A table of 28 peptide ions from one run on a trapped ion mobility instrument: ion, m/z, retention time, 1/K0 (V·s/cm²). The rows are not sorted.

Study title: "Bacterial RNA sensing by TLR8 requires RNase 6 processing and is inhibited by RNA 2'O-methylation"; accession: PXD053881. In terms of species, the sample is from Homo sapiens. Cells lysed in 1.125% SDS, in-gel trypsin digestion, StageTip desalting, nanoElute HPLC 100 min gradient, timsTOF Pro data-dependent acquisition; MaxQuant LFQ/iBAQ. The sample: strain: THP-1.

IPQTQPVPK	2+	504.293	28.7	0.833
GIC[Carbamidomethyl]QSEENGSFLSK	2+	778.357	34.2	1.006
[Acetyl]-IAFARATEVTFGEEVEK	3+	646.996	25.2	0.857
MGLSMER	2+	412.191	22.3	0.762
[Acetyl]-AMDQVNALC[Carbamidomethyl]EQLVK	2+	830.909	83.5	1.110
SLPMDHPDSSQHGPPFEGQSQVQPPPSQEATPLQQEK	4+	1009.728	51.9	0.911
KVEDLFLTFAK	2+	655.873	71.0	0.969
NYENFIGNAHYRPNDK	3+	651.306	33.2	0.861
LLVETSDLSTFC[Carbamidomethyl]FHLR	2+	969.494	79.7	1.240
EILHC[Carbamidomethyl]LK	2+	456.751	15.2	0.819
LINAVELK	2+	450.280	36.0	0.805
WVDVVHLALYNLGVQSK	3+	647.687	88.2	0.841
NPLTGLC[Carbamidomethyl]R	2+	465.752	27.9	0.807
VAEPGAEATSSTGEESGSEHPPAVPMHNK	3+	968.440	26.1	1.095
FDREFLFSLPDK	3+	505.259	72.3	0.778
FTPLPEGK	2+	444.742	23.8	0.822
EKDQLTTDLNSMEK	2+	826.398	36.1	1.051
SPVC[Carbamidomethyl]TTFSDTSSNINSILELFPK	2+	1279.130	91.7	1.325
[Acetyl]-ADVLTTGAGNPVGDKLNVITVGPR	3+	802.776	74.0	1.050
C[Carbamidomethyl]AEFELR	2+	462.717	28.3	0.809
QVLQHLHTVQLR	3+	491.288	26.3	0.803
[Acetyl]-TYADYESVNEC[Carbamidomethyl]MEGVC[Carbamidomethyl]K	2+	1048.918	61.6	1.168
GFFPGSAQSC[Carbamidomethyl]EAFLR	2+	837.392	70.9	1.053
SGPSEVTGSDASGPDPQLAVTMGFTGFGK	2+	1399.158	82.5	1.393
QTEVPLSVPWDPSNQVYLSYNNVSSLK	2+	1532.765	86.6	1.451
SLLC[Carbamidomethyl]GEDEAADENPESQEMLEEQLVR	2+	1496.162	75.2	1.404
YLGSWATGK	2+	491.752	32.8	0.815
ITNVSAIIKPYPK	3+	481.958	43.7	0.854